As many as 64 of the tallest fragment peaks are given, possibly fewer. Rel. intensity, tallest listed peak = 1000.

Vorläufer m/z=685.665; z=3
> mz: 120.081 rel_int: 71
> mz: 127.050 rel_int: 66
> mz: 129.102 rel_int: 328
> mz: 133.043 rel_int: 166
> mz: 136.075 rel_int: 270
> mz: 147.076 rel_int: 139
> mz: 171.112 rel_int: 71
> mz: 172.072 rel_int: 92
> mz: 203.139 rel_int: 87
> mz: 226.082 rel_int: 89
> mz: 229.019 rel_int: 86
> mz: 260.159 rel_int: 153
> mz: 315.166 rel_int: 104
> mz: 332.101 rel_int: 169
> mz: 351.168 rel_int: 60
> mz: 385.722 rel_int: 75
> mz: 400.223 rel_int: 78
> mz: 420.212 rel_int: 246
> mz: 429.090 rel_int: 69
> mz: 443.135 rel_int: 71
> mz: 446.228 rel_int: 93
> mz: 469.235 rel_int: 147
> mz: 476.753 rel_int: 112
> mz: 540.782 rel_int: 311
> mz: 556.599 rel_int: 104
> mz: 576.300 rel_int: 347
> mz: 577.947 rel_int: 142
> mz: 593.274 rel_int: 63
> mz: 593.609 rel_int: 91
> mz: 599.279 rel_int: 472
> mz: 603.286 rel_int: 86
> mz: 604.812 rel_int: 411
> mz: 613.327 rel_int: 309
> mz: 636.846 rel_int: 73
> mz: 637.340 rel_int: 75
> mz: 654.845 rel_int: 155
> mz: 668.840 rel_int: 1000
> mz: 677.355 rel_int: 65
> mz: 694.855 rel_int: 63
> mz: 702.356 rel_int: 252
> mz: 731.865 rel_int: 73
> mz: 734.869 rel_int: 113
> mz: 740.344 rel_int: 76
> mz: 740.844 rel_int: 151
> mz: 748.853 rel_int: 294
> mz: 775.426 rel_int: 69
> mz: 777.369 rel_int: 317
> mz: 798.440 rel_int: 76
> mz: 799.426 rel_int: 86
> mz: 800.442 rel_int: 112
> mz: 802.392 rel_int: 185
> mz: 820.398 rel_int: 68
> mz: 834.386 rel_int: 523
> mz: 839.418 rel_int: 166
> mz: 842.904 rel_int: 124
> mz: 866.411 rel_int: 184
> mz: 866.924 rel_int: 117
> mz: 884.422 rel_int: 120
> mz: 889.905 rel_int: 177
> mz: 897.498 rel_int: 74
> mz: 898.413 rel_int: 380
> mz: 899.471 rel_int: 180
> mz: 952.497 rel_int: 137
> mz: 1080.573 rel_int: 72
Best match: M[+15.9949]RE[+57.0215]IVHIQAGQC[+57.0215]GNQIGA
How sure: weak
Other contenders: [+57.0215]-M[+15.9949]REIVHIQAGQC[+57.0215]GNQIGA (very weak); [+57.0215]-M[+15.9949]REIVHLQAGQC[+57.0215]GNQIGA (very weak)
Fragment annotation (first sequence):
133.043  imm. C(cam)
147.076  y_2
171.112  int IG
172.072  int GN
260.159  y_3
332.101  int C[+57.0215]GN
420.212  b_6^2+
476.753  b_7^2+
540.782  b_8^2+
576.300  b_9^2+
603.286  b_4
604.812  b_10^2+
668.840  b_11^2+
702.356  b_5
740.344  b_12-NH3^2+
748.853  b_12^2+
777.369  b_13^2+
834.386  b_14^2+
839.418  b_6
889.905  b_15-NH3^2+
898.413  b_15^2+
952.497  b_7

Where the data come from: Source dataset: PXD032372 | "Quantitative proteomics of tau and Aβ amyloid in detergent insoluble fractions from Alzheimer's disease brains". Taxonomy: Homo sapiens. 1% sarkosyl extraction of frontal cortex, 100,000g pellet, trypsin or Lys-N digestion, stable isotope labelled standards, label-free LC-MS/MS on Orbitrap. Sample details: material: frontal cortex; clinical group: Alzheimer's disease. The digest was prepared with Lys-N. Measured on Orbitrap Eclipse (HCD).